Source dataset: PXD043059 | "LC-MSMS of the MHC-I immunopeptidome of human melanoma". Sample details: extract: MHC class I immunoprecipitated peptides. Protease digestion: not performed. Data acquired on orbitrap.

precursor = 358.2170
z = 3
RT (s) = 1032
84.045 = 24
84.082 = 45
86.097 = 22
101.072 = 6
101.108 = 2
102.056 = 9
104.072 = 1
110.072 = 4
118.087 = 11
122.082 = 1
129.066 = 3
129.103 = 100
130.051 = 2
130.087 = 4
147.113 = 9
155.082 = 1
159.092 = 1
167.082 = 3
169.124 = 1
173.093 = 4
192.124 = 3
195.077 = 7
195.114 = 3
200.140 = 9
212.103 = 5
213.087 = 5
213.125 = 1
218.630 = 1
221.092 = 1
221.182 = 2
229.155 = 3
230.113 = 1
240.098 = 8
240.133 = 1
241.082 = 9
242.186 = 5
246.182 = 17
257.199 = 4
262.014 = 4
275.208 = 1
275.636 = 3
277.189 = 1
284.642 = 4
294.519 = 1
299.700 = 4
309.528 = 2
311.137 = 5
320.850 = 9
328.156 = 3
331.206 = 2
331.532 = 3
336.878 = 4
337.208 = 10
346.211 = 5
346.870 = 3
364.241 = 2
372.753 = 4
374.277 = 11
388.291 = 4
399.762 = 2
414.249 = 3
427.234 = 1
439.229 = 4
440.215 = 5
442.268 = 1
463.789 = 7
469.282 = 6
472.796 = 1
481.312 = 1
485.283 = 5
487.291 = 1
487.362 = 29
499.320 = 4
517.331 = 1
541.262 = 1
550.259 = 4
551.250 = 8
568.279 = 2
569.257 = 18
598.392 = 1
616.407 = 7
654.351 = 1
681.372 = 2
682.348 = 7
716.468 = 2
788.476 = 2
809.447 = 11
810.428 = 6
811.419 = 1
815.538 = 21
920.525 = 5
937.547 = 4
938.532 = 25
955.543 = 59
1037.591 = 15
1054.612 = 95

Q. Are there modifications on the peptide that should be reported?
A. No modifications to list.

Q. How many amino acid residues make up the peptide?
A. Peptide length = 9 residues.

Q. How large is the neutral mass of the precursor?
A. Computed: 1071.629 Da. Method: (m/z − 1.00728) × 3.

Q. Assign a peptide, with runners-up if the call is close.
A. QEAKELKKV (almost certain)

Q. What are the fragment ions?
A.
y1: 118.087
y2: 246.182
y3: 374.277
y4: 487.362
y5: 616.407
y6^2: 372.753
y7: 815.538
y8^2: 472.796
y2-NH3: 229.155
y5-H2O: 598.392
y5-H2O^2: 299.700
y6-NH3^2: 364.241
y7-NH3^2: 399.762
y8-H2O^2: 463.789
b2-H2O: 240.098
b2-NH3: 241.082
b3-H2O: 311.137
b4-H2O: 439.229
b4-NH3: 440.215
b5-H2O: 568.279
b5-NH3: 569.257
b5-H2O^2: 284.642
b6-NH3: 682.348
b7-H2O: 809.447
b8-H2O: 937.547
b8-NH3: 938.532
b8-H2O^2: 469.282
a1: 101.072
a2: 230.113
internal AK: 200.140
internal LK: 242.186
internal KK: 257.199
internal AKEL: 442.268
immonium E-H2O: 84.045
immonium K-NH3: 84.082
immonium L/I: 86.097
immonium K: 101.108
immonium E: 102.056

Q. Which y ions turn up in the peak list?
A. y1, y2, y3, y4, y5, y6, y7 and y8.